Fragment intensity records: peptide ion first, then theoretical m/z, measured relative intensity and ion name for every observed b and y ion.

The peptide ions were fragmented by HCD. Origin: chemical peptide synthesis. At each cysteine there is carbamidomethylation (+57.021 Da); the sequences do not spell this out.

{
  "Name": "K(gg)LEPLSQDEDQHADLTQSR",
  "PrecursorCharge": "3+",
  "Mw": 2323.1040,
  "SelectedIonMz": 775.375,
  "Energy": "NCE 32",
  "MZ": [175.119, 262.151, 356.229, 390.210, 464.236, 485.272, 491.257, 528.265, 585.779, 604.341, 650.300, 695.409, 707.813, 719.368, 771.843, 782.441, 790.405, 815.359, 871.901, 920.427, 927.464, 984.948, 1041.490, 1055.523, 1170.550, 1299.592, 1414.619, 1542.678, 1629.710, 1742.794],
  "abundance": [140, 140, 340, 170, 120, 1000, 380, 30, 40, 630, 80, 70, 120, 630, 80, 40, 800, 440, 110, 900, 530, 110, 30, 270, 210, 120, 170, 40, 90, 30],
  "assignment": ["y1", "y2", "b2", "y3", "y8++", "b3", "y4", "y9++", "y10++", "y5", "y11++", "b5", "y12++", "y6", "y13++", "b6", "y7", "y14++", "y15++", "y16++", "y8", "y17++", "y18++", "y9", "y10", "y11", "y12", "y13", "y14", "y15"]
}

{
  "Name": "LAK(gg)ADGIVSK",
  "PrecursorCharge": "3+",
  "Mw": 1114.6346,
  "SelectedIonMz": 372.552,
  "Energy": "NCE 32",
  "MZ": [147.113, 185.128, 234.145, 333.213, 427.266, 446.297, 466.264, 503.319, 613.330, 618.346, 670.352, 689.383],
  "abundance": [370, 160, 1000, 620, 70, 40, 40, 260, 50, 160, 60, 360],
  "assignment": ["y1", "b2", "y2", "y3", "b3", "y4", "y8++", "y5", "b5", "y6", "b6", "y7"]
}

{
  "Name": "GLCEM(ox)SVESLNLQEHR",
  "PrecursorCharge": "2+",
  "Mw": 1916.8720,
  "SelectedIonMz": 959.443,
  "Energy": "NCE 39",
  "MZ": [171.113, 175.119, 312.178, 331.143, 441.220, 460.186, 569.279, 682.363, 796.406, 909.490, 996.522, 1125.565, 1224.633, 1311.665],
  "abundance": [160, 990, 1000, 320, 340, 50, 260, 270, 450, 220, 740, 960, 280, 510],
  "assignment": ["b2", "y1", "y2", "b3", "y3", "b4", "y4", "y5", "y6", "y7", "y8", "y9", "y10", "y11"]
}

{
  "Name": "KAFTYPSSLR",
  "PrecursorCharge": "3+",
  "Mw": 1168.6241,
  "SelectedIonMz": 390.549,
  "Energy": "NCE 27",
  "MZ": [175.119, 200.139, 280.164, 288.203, 347.208, 375.235, 448.255, 462.267, 559.320, 611.319],
  "abundance": [130, 30, 550, 40, 70, 230, 430, 720, 1000, 240],
  "assignment": ["y1", "b2", "y5++", "y2", "b3", "y3", "b4", "y4", "y5", "b5"]
}

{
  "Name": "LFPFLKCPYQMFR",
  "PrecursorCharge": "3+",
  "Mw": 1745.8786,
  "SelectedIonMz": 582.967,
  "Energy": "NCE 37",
  "MZ": [175.119, 261.160, 322.187, 358.213, 453.228, 501.220, 565.268, 581.286, 621.810, 743.870, 744.350, 841.403, 1001.433, 1129.528, 1242.612, 1389.681],
  "abundance": [330, 220, 90, 140, 190, 90, 130, 300, 80, 50, 190, 1000, 740, 330, 90, 40],
  "assignment": ["y1", "b2", "y2", "b3", "y3", "y7++", "y8++", "y4", "y9++", "y11++", "y5", "y6", "y7", "y8", "y9", "y10"]
}

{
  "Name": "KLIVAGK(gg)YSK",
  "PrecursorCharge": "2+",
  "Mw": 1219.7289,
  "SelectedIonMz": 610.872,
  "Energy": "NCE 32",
  "MZ": [147.113, 234.145, 242.186, 355.270, 397.208, 454.339, 525.376, 639.346, 696.367, 767.405, 824.535, 866.473, 979.557, 987.599, 1074.631, 1092.641],
  "abundance": [50, 90, 200, 220, 130, 110, 70, 70, 390, 780, 40, 940, 1000, 40, 30, 390],
  "assignment": ["y1", "y2", "b2", "b3", "y3", "b4", "b5", "y4", "y5", "y6", "b7", "y7", "y8", "b8", "b9", "y9"]
}

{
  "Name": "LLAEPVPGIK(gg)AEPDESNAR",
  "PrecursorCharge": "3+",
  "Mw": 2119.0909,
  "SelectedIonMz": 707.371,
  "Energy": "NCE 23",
  "MZ": [227.175, 298.213, 394.680, 427.255, 447.231, 524.308, 576.274, 615.789, 623.376, 666.880, 691.301, 700.842, 749.368, 777.451, 788.353, 798.902, 847.429, 890.535, 911.950, 917.396, 947.469, 988.433, 1004.011, 1230.571, 1332.752, 1497.729],
  "abundance": [260, 140, 80, 190, 10, 10, 20, 40, 70, 10, 10, 10, 920, 20, 220, 40, 1000, 20, 120, 50, 570, 70, 40, 30, 20, 50],
  "assignment": ["b2", "b3", "y7++", "b4", "y4", "b5", "y5", "y10++", "b6", "b12++", "y6", "y12++", "y13++", "b8", "y7", "y14++", "y15++", "b9", "y16++", "y8", "y17++", "y9", "y18++", "y10", "b12", "y13"]
}

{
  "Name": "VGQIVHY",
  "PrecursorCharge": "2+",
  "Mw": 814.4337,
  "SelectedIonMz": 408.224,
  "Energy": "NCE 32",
  "MZ": [157.097, 182.081, 285.156, 319.140, 398.240, 418.208, 531.293, 659.351, 716.373],
  "abundance": [130, 70, 80, 1000, 60, 230, 100, 30, 350],
  "assignment": ["b2", "y1", "b3", "y2", "b4", "y3", "y4", "y5", "y6"]
}

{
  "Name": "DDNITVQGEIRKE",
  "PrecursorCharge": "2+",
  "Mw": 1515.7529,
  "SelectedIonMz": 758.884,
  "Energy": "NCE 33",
  "MZ": [231.061, 276.155, 345.104, 432.257, 458.188, 479.769, 530.293, 545.341, 559.236, 586.835, 643.857, 658.304, 674.383, 701.370, 731.405, 859.463, 958.532, 1059.579, 1172.663, 1241.612],
  "abundance": [320, 50, 920, 110, 160, 20, 80, 220, 160, 60, 50, 30, 50, 50, 550, 800, 520, 1000, 70, 20],
  "assignment": ["b2", "y2", "b3", "y3", "b4", "y8++", "y9++", "y4", "b5", "y10++", "y11++", "b6", "y5", "y12++", "y6", "y7", "y8", "y9", "y10", "b11"]
}